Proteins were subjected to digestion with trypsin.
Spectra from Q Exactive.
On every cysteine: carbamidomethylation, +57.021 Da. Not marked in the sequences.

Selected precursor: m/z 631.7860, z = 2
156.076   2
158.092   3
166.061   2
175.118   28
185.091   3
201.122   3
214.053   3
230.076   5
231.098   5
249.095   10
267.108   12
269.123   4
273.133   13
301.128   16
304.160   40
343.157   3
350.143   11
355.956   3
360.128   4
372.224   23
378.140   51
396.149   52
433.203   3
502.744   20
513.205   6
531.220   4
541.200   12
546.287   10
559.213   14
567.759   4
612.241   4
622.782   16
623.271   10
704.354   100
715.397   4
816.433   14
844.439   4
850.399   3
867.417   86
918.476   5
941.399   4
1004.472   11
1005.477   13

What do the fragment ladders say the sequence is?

The precursor appears at m/z 631.7860 with charge 2+; its neutral mass is 1261.557 Da.

Beginning at water plus a proton (19.018), read the y ions from the C-terminus:
y1 175.118: +156.100 = R
y2 304.160: +129.042 = E
y3 433.203: +129.043 = E
y4 546.287: +113.084 = L/I
y6 704.354: +158.067 = a gap consistent with A + S, or G + T
y7 867.417: +163.063 = Y
y8 1004.472: +137.055 = H
MH+ exceeds the last y ion by 258.09, corresponding to a gap consistent with E + E

With a proton (1.007) as the starting point, the b ladder from the N-terminus reads:
b? 396.149: +395.142 = residues left unassigned
b? 559.213: +163.064 = Y

These singly charged ions give only part of the sequence: [258.09 Da]HY[158.067 Da]LEER. Each L may be isoleucine.

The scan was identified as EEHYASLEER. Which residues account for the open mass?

258.09: EE, 258.085 by calculation
158.067: AS, 158.069 by calculation
The peptide's calculated mass is 1261.557 Da.

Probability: 0.99
Fragment ions: 175.12 [y1], 304.16 [y2], 433.20 [y3], 546.29 [y4], 704.35 [y6], 867.42 [y7], 1004.47 [y8], 502.74 [y8(2+)], 396.15 [b3], 559.21 [b4], 158.09 [y1-NH3], 378.14 [b3-H2O], 541.20 [b4-H2O], 612.24 [b5-H2O], 350.14 [b6-H2O(2+)], 941.40 [b8-H2O], 231.10 [a2], 531.22 [a4], 622.78 [parent-H2O(2+)], 623.27 [parent-NH3(2+)], 201.12 [SL internal], 249.10 [EH-H2O internal], 267.11 [EH internal], 273.13 [HY-CO internal], 301.13 [HY internal], 1005.48 [y8 iso1]